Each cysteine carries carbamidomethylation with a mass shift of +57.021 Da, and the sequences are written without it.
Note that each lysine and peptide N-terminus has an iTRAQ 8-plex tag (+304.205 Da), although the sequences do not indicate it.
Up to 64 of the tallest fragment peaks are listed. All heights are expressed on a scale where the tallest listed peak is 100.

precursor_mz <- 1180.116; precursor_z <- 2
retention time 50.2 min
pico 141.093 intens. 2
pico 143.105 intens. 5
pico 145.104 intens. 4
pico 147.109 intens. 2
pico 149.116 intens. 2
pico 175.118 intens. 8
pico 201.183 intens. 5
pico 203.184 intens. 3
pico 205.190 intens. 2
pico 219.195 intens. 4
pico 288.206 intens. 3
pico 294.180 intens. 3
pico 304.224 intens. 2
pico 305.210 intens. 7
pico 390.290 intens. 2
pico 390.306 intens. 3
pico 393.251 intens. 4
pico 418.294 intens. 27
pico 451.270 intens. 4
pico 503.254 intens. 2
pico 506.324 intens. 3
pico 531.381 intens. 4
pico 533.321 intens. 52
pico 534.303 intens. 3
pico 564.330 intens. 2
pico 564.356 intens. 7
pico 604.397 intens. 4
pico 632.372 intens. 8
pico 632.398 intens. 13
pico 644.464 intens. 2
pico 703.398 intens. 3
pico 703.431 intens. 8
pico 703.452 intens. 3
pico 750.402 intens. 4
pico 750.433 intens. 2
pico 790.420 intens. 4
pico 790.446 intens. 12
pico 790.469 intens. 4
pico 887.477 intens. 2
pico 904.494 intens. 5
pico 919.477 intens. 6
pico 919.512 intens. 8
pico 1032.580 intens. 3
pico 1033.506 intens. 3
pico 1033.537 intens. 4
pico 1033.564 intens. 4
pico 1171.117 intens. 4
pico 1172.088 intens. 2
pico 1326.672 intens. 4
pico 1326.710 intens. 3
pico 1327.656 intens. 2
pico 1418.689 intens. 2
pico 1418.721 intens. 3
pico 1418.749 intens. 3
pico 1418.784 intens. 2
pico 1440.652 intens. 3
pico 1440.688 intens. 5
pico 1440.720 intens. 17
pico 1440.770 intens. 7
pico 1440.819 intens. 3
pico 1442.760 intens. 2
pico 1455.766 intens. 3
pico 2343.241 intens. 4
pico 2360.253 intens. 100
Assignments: y1 = 175.118 | y2 = 288.206 | y3 = 451.270 | y4 = 564.356 | y6 = 790.446 | y7 = 904.494 | y10 = 1326.672 | y11 = 1440.720 | b1 = 418.294 | b2 = 533.321 | b3 = 632.398 | b4 = 703.431 | b6 = 919.512 | b7 = 1033.537 | b10 = 1455.766 | y7-NH3 = 887.477 | a1 = 390.306 | a3 = 604.397 | precursor-H2O++ = 1171.117 | internal-PELY = 503.254
Leading candidate: LDVATDNFFQNPELYIR
Match confidence: almost certain, 99%
Modifications: only the fixed ones
Monoisotopic mass: 2358.2163 Da
Bonds covered: 12 of 16
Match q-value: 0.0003
Organism: Felis catus

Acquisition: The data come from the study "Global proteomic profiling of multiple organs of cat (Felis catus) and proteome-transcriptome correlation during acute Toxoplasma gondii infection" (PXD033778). Taxon: Felis catus. Conditions of this sample: time: 7 days post-infection. Peptides were produced with trypsin as the protease. Recorded on TripleTOF 5600.